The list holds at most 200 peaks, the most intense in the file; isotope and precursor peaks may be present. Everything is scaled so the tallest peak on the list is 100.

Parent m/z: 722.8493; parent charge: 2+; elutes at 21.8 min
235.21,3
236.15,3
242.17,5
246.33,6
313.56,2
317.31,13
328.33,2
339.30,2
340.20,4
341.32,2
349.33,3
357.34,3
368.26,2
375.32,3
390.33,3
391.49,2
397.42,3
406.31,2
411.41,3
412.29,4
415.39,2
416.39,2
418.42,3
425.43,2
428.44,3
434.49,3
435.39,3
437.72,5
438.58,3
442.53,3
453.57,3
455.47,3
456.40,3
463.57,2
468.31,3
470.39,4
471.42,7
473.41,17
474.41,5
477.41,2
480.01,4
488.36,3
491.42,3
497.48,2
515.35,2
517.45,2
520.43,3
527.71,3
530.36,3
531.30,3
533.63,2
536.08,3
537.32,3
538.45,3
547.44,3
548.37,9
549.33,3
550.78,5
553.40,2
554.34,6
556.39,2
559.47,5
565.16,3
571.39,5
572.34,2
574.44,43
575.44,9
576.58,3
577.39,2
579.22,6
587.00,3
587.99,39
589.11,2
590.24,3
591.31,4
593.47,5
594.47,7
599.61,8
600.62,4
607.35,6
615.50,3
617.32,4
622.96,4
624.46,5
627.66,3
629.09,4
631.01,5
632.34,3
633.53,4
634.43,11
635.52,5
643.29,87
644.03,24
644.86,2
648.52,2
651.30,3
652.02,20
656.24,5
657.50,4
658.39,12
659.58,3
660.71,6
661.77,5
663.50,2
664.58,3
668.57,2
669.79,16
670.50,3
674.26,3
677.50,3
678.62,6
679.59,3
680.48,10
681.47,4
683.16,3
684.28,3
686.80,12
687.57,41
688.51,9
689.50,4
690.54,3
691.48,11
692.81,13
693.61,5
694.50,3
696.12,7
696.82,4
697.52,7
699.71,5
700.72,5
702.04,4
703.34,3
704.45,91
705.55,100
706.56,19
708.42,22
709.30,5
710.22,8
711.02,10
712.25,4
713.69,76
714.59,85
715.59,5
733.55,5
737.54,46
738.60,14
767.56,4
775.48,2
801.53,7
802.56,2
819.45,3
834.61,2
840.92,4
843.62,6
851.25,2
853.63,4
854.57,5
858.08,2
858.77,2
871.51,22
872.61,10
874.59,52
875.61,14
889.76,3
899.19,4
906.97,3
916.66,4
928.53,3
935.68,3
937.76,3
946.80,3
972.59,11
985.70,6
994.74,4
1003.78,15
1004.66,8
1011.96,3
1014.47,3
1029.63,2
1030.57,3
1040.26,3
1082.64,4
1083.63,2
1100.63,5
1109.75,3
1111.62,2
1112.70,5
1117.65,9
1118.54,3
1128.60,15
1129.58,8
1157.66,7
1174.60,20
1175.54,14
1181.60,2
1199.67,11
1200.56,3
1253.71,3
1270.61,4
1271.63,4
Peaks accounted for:
  713.69 precursor-H2O(2+)
  874.59 y8
  737.54 y7
  574.44 y6
  687.57 y13(2+)
  587.99 y11(2+)
  871.51 b8
  708.42 b7
  652.02 y12(2+)
  1174.60 y11
  473.41 y5
  1128.60 b11
  1175.54 y11+i
  875.61 y8+i
  738.60 y7+i
  317.31 y3
  972.59 b9
  1199.67 b12
  691.48 b7-NH3
  872.61 b8+i
  1117.65 y10
  575.44 y6+i
  1129.58 b11+i
  554.34 b6-NH3
  246.33 y2
  571.39 b6
  474.41 y5+i
  709.30 b7+i
  1200.56 b12+i
  1118.54 y10+i
  1253.71 b13-NH3
  328.33 b4
  1111.62 b11-NH3
  572.34 b6+i
  1029.63 b10
  1181.60 b12-H2O
Candidates:
- AAQGNEHYTGVAAR, probability 99%
Precursor mass error: -1.0 ppm
Intensity explained: 36%
Backbone bonds with an ion: 11 of 13
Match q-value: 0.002
Organism: Mus musculus
Peptide ends: one end was not made by the enzyme
Residues the ladder does not order: N5-E6, A13-R14

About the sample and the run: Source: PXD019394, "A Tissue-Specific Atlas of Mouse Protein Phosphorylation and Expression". Material from Mus musculus was analysed. The sample: run type: fraction series; material: brain; extract: whole proteome, in-gel tryptic digest; fraction: 2. The protease here was trypsin. Fragmentation: CID; instrument: LTQ Orbitrap. MS2 resolution: low (0.5 m/z tolerance).